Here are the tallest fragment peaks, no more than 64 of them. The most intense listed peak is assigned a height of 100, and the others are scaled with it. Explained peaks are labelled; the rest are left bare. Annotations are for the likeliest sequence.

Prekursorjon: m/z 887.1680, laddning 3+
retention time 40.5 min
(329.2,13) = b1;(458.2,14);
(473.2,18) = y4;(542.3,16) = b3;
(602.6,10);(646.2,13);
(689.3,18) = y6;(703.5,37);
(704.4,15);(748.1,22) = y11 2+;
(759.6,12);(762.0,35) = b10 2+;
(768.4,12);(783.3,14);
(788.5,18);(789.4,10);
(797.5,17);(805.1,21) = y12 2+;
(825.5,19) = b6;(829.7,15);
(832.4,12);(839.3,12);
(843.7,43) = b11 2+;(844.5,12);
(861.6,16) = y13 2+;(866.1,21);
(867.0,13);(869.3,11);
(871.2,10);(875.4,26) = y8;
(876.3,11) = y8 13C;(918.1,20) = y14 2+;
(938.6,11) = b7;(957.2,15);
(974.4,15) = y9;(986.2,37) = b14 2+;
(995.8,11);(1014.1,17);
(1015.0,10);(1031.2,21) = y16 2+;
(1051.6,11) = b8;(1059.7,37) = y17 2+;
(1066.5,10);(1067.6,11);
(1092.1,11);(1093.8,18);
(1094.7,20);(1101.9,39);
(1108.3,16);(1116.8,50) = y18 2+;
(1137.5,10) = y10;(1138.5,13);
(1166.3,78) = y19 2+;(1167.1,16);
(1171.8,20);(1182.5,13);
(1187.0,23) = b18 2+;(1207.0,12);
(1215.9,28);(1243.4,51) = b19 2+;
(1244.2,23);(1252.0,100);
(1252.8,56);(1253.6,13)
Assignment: [TMT6plex]-VVNGPEILNK[TMT6plex]YVGESEANIR
Estimated confidence: confident
Modified residues: a TMT 6/10/11-plex tag on the N-terminus and a TMT 6/10/11-plex tag on K10
Theoretical neutral mass: 2658.4747 Da
Source protein: Vesicle-fusing ATPase (NSF, P46459)
Position in protein: 284-303
Neutral mass: 2658.482 Da
Order taken from the database: P5-E6, G13-E14, S15-E16, A17-N18

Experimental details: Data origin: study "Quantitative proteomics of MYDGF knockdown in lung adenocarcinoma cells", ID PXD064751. Organism of origin: Homo sapiens. Peptides were generated by digestion with trypsin. Measured on Orbitrap Fusion Lumos (CID). Expect fragment mass errors of up to 0.5 m/z.